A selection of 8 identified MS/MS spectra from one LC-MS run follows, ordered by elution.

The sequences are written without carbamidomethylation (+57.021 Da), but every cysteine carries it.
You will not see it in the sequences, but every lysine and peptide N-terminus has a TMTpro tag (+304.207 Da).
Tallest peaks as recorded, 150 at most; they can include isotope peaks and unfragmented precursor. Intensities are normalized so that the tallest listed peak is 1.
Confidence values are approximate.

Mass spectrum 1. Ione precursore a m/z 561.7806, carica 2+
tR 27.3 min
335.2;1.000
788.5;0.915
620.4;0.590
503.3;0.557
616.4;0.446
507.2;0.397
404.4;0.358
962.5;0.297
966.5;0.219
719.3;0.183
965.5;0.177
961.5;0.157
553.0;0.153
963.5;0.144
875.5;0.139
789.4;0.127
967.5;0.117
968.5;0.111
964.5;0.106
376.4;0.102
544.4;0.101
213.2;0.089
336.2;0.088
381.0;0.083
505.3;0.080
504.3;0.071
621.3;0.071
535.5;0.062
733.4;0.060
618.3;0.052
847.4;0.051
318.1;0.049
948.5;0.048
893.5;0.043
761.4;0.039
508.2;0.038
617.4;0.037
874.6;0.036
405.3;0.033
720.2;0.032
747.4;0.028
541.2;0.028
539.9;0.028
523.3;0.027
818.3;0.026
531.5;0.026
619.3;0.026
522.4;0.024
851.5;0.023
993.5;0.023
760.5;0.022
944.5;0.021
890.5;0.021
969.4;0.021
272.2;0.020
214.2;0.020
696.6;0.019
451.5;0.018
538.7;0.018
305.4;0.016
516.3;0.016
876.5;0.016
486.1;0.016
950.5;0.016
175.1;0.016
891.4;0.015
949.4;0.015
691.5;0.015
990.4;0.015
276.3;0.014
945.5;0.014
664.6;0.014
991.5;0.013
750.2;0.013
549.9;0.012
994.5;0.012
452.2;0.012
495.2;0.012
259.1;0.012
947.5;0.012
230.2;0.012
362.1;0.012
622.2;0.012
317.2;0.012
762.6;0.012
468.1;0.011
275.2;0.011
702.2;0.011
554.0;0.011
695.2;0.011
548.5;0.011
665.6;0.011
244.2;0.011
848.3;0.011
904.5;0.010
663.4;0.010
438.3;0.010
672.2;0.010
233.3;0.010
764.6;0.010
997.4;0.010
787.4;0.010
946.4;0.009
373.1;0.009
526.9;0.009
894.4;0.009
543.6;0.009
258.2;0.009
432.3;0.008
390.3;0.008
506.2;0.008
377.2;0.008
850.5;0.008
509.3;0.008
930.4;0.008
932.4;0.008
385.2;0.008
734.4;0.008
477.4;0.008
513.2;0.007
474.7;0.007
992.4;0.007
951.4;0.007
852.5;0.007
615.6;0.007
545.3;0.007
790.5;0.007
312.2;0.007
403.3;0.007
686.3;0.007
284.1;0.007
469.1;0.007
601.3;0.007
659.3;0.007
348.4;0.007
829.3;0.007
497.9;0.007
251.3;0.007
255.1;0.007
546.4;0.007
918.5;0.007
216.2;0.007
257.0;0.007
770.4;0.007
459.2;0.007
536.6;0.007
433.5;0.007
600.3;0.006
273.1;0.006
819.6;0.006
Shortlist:
1. AEDACPR | 0.98
Fragment matches:
272.2,y2
376.4,b1
377.2,b1 M+1
503.3,y4
504.3,y4 M+1
505.3,b2
506.2,b2 M+1
553.0,precursor-18^2+
618.3,y5
619.3,y5 M+1
620.4,b3
621.3,b3 M+1
747.4,y6
851.5,b5
852.5,b5 M+1
948.5,b6
949.4,b6 M+1

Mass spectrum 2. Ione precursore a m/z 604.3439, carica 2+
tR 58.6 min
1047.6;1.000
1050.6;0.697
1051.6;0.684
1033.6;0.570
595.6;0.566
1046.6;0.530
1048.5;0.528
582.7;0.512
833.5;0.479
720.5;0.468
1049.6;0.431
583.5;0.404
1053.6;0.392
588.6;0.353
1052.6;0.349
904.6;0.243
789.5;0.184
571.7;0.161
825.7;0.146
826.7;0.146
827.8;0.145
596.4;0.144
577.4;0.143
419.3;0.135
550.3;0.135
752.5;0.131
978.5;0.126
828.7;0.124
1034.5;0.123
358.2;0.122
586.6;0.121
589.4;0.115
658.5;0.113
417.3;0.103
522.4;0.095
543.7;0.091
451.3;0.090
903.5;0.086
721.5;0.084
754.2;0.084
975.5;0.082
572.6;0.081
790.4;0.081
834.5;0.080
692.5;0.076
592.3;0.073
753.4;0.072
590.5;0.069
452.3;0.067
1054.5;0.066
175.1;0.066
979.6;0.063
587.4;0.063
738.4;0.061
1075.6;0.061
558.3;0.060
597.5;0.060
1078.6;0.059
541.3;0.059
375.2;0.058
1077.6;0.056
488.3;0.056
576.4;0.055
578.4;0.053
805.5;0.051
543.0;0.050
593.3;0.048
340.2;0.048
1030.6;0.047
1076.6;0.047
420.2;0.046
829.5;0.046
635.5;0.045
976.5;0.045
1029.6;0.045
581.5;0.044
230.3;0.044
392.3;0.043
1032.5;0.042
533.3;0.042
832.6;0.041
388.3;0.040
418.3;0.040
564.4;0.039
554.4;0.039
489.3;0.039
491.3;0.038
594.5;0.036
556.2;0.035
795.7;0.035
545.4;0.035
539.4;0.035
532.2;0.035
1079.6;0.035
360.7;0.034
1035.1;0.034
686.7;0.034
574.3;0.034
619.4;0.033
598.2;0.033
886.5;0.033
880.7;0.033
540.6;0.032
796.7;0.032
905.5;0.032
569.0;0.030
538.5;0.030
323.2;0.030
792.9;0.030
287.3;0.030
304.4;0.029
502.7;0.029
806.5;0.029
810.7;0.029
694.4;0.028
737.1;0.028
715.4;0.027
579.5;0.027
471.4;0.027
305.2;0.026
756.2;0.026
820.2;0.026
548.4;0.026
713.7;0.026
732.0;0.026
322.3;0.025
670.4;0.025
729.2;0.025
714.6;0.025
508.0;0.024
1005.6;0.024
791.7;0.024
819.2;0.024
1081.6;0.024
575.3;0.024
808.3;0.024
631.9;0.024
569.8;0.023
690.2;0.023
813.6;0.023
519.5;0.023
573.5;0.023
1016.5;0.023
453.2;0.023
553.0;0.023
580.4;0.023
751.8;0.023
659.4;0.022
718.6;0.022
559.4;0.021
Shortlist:
1. NMGLIAER | 0.95
Fragment matches:
175.1,y1
358.2,y3-17
375.2,y3
419.3,b1
420.2,b1 M+1
488.3,y4
522.4,a2
533.3,b2-17
550.3,b2
595.6,precursor-18^2+
658.5,y6
659.4,y6 M+1
720.5,b4
721.5,b4 M+1
789.5,y7
790.4,y7 M+1
833.5,b5
834.5,b5 M+1
886.5,b6-18
904.6,b6
905.5,b6 M+1
1016.5,b7-17
1033.6,b7
1034.5,b7 M+1

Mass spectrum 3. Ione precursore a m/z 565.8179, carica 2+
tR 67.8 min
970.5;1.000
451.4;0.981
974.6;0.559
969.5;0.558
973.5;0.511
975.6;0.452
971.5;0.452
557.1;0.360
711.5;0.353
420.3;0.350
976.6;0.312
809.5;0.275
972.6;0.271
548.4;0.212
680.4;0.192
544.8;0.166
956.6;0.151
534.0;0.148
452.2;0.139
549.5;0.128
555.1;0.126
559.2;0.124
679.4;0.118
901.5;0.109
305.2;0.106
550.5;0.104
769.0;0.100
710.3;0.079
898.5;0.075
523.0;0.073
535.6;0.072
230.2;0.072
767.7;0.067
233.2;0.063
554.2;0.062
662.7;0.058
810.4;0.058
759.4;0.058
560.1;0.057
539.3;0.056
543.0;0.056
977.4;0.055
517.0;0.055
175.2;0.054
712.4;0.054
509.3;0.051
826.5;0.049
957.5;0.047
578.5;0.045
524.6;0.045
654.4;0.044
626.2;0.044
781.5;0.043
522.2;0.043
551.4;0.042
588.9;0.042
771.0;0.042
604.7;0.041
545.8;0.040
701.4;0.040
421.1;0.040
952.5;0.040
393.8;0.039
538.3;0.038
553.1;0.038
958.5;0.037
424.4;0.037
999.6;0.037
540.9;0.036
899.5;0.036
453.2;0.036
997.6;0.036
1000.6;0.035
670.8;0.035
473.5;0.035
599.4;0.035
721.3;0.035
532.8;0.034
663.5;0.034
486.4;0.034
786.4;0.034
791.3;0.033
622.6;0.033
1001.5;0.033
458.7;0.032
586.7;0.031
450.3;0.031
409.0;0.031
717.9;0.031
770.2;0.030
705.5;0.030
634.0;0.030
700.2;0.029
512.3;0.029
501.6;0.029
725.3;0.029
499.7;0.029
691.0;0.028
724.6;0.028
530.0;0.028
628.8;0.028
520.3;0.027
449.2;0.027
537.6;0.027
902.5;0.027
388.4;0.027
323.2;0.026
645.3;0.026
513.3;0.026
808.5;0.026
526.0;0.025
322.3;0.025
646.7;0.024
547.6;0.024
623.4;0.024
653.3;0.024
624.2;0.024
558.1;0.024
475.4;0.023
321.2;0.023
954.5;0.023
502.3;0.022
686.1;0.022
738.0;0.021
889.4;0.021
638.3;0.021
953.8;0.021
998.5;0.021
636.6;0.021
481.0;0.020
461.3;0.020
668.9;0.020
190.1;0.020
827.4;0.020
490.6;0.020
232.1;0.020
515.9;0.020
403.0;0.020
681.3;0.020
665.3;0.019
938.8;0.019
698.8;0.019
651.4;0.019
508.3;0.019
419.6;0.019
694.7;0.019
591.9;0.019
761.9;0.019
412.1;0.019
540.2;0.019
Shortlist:
1. FGSGGVFR | 0.90
Fragment matches:
175.2,y1
305.2,y2-17
322.3,y2
509.3,b2
557.1,precursor-18^2+
578.5,b3-18
653.3,b4
679.4,y7
710.3,b5
809.5,b6
810.4,b6 M+1
956.6,b7
957.5,b7 M+1

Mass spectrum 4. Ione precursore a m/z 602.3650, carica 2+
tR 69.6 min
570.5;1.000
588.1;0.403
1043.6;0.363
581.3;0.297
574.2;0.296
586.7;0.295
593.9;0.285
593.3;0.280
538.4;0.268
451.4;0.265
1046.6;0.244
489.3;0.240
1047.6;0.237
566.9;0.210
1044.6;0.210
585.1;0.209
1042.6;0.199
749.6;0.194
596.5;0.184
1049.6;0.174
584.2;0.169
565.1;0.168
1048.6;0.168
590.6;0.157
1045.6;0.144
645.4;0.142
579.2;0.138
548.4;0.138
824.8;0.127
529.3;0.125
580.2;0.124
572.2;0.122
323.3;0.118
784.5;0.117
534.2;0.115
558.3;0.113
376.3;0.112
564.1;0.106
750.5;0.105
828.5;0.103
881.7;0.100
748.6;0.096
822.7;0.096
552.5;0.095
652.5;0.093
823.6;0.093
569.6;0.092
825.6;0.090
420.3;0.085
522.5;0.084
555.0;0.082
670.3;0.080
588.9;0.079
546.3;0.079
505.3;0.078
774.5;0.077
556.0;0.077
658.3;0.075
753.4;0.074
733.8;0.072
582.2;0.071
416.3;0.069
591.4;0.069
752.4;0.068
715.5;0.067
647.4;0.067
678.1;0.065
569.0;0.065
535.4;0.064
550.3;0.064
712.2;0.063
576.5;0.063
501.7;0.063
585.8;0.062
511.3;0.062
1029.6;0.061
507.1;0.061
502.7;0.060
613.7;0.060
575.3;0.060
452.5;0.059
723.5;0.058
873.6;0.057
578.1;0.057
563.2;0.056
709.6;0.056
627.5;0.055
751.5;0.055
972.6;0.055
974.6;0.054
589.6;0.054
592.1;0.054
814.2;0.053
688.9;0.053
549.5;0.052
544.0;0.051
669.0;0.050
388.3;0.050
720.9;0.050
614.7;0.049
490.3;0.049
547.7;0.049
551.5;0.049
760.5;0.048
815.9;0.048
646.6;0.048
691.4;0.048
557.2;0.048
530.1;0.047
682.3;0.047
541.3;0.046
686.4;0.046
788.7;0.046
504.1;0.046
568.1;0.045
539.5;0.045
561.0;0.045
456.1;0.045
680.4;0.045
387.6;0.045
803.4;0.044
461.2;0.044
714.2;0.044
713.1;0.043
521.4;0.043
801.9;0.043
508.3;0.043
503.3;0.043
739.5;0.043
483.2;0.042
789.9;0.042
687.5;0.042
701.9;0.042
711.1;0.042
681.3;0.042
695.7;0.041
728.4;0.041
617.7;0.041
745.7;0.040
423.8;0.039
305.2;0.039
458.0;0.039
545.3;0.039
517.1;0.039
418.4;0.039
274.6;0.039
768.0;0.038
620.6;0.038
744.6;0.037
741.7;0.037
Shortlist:
1. ALGPMVVGR | 0.90
Fragment matches:
376.3,b1
489.3,b2
490.3,b2 M+1
546.3,b3
593.3,precursor-18^2+
658.3,y6
715.5,y7
774.5,b5
828.5,y8
873.6,b6
972.6,b7
1029.6,b8

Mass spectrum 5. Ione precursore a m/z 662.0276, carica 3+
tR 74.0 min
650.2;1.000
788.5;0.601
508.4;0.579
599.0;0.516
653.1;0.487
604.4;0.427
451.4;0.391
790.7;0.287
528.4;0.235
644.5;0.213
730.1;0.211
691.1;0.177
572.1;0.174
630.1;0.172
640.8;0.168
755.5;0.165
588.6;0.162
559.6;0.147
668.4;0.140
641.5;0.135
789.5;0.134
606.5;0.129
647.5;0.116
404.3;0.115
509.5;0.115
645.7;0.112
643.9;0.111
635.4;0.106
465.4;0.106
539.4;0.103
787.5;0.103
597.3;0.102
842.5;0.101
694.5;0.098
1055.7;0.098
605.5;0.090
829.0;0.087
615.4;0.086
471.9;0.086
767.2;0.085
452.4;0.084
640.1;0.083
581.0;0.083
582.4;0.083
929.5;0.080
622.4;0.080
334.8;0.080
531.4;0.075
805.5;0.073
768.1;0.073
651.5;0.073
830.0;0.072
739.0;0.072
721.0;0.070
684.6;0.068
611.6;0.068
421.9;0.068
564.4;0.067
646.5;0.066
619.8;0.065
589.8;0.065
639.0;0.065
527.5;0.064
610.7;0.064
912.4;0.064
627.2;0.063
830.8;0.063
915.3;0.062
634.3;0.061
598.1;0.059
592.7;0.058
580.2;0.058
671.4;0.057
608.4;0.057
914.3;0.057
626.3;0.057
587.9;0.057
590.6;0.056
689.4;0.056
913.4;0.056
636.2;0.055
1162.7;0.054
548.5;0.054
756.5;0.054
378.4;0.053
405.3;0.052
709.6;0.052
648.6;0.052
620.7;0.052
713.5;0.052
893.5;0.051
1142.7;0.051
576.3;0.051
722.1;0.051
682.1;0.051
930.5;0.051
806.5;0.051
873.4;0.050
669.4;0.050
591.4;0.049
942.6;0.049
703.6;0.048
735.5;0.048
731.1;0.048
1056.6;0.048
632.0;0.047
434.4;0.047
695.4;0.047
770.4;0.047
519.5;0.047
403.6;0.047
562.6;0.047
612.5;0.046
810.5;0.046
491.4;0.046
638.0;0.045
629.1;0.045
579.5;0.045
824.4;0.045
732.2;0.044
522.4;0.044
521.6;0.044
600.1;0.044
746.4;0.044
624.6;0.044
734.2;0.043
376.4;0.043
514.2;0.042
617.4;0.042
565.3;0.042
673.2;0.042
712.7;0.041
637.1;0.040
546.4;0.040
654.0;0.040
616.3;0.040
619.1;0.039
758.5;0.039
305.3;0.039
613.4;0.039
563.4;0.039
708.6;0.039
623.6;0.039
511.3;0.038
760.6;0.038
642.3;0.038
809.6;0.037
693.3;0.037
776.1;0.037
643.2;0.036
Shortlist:
1. EGLPSPGLSSSCGK | 0.99
Fragment matches:
451.4,y1
452.4,y1 M+1
465.4,y6^2+
471.9,b7^2+
508.4,y2
509.5,y2 M+1
528.4,b8^2+
572.1,b9^2+
599.0,y9^2+
604.4,b3
605.5,b3 M+1
606.5,b10-18^2+
615.4,b10^2+
650.2,b11-18^2+
668.4,y3
669.4,y3 M+1
691.1,y11^2+
730.1,b12-18^2+
755.5,y4
756.5,y4 M+1
788.5,b5
789.5,b5 M+1
842.5,y5
929.5,y6
930.5,y6 M+1
942.6,b7
1055.7,b8
1056.6,b8 M+1
1142.7,b9

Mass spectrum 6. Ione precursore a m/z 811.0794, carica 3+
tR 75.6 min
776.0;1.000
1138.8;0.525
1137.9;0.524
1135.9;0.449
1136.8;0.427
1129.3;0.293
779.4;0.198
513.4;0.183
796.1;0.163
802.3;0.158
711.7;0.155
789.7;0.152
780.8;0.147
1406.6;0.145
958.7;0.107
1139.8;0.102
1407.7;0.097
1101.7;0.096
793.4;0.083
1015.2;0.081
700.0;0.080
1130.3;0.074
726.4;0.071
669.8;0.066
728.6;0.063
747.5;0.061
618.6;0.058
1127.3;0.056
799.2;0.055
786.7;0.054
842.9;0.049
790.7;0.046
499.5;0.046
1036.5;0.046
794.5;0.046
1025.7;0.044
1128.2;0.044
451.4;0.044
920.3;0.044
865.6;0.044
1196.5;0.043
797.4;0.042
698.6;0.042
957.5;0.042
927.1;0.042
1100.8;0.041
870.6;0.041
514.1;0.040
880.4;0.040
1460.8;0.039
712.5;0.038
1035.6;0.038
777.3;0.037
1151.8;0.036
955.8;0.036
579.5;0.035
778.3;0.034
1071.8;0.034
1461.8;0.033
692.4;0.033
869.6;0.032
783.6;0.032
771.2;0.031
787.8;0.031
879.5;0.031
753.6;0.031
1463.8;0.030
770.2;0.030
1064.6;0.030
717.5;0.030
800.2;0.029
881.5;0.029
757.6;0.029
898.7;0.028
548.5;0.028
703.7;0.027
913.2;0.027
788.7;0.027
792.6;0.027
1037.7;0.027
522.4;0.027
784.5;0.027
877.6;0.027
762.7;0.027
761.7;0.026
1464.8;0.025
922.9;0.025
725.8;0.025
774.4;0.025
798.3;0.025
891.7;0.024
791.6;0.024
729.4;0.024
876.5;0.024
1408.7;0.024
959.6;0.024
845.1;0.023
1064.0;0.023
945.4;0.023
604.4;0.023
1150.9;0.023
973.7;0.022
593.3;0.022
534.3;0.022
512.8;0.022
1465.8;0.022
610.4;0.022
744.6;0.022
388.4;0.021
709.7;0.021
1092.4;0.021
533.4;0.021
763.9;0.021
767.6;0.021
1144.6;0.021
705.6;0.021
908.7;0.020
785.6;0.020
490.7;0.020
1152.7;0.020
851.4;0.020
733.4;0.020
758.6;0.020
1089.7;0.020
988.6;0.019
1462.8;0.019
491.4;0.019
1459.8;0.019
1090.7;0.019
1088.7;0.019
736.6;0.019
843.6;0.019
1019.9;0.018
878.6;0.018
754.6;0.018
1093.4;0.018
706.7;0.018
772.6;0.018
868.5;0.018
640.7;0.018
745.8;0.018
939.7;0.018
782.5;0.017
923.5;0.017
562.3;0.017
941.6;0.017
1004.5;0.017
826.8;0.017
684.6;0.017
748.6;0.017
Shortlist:
1. GCAKPLCCECALLDR | 0.90
Fragment matches:
513.4,b4^2+
522.4,b2
593.3,b3
747.5,y6
748.6,y6 M+1
876.5,y7
958.7,b11^2+
1015.2,b12^2+
1025.7,b4
1036.5,y8
1129.3,b14^2+
1196.5,y9
1406.6,y11
1407.7,y11 M+1

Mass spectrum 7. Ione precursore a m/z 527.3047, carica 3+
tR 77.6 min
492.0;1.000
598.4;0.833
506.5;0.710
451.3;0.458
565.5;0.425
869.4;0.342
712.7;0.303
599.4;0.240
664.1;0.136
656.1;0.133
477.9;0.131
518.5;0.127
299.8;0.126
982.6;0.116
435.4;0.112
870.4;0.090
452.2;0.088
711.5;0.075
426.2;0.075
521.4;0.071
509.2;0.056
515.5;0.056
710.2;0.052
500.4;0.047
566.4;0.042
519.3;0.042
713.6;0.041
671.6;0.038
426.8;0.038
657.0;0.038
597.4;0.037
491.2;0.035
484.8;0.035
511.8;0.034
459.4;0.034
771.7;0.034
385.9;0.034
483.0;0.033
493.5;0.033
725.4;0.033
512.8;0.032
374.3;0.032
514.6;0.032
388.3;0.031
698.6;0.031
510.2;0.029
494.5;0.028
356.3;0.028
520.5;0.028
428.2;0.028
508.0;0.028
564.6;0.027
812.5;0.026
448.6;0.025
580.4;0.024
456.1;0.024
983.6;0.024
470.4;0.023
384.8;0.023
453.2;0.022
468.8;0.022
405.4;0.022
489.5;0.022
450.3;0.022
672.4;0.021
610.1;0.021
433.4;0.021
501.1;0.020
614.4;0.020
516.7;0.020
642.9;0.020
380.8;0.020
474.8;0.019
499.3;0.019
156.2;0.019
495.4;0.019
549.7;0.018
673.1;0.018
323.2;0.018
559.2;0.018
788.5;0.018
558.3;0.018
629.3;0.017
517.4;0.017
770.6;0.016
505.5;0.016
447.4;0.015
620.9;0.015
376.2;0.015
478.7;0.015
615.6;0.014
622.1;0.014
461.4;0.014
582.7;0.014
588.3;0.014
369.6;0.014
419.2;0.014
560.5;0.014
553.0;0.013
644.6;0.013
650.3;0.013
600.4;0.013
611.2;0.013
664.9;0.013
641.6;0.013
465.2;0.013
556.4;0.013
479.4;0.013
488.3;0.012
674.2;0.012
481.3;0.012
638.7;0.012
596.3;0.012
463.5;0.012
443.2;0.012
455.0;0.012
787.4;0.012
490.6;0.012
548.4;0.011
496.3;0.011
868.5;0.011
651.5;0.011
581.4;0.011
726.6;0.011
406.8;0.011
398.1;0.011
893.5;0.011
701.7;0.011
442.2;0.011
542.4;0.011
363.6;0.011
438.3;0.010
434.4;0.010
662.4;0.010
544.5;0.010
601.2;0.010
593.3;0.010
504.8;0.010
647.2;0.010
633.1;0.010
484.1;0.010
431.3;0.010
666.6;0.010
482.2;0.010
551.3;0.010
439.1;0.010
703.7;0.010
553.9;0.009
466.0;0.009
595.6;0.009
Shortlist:
1. QYESGIFK | 0.99
Fragment matches:
299.8,y2^2+
384.8,y4^2+
435.4,b5^2+
451.3,y1
452.2,y1 M+1
492.0,b6^2+
565.5,b7^2+
580.4,y2-18
581.4,y2-18 M+1
598.4,y2
599.4,y2 M+1
711.5,y3
725.4,b3
812.5,b4
869.4,b5
870.4,b5 M+1
982.6,b6
983.6,b6 M+1

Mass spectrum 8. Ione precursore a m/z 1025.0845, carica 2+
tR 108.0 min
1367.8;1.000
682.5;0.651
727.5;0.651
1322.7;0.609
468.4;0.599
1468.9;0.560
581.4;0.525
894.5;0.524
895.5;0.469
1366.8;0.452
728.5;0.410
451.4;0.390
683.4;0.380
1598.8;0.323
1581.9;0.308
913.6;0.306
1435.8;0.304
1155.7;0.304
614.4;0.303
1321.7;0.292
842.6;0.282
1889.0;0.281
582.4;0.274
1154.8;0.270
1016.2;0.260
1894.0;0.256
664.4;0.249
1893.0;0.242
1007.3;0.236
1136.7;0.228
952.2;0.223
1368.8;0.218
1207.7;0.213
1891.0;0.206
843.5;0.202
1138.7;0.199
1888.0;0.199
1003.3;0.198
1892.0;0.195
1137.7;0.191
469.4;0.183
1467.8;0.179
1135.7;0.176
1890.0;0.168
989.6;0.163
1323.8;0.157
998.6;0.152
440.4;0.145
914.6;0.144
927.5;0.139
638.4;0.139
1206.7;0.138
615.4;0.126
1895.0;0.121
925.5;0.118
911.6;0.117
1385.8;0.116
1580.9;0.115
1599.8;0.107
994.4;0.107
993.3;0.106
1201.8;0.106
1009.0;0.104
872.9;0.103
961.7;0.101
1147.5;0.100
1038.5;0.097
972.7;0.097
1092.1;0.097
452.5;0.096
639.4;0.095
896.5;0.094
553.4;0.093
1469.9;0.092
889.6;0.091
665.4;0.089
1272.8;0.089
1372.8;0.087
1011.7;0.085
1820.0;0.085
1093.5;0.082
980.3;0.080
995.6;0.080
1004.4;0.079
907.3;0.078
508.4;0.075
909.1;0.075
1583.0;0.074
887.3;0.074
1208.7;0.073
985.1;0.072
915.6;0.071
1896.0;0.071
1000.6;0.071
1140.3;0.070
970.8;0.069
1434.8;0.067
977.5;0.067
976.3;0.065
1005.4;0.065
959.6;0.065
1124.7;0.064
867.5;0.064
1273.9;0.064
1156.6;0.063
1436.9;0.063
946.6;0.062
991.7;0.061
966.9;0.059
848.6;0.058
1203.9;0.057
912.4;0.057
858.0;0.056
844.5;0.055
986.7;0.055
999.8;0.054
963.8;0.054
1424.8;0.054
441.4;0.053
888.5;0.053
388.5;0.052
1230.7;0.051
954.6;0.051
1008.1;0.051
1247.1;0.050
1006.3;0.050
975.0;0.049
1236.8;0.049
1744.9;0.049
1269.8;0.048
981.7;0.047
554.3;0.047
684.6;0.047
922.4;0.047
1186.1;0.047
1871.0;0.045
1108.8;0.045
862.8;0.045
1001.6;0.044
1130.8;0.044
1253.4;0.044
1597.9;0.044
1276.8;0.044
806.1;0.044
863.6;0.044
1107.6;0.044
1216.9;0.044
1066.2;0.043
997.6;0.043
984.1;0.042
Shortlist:
1. YITPDQLADLYK as its M+1 isotope | 0.90
Fragment matches:
440.4,a1
451.4,y1
452.5,y1 M+1
468.4,b1
469.4,b1 M+1
553.4,a2
581.4,b2
614.4,y2
615.4,y2 M+1
664.4,b3-18
665.4,b3-18 M+1
682.5,b3
683.4,b3 M+1
727.5,y3
842.6,y4
894.5,b5
913.6,y5
914.6,y5 M+1
1135.7,b7
1136.7,y7-18
1154.8,y7
1206.7,b8
1269.8,y8
1321.7,b9
1366.8,y9
1434.8,b10
1467.8,y10
1580.9,y11 or b11-17
1597.9,b11

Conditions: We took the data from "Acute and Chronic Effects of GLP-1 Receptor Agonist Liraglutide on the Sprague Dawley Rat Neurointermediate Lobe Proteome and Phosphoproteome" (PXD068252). Sample origin: Rattus norvegicus. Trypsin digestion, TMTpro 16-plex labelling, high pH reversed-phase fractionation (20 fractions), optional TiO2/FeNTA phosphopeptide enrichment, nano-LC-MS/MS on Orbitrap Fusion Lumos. Experimental condition: material: neurointermediate lobe of pituitary; strain: Sprague Dawley; fraction: 10. Proteins were subjected to digestion with trypsin. Instrument used: Orbitrap Fusion Lumos. Fragmentation used: CID. Fragment m/z values are accurate only to about 0.5.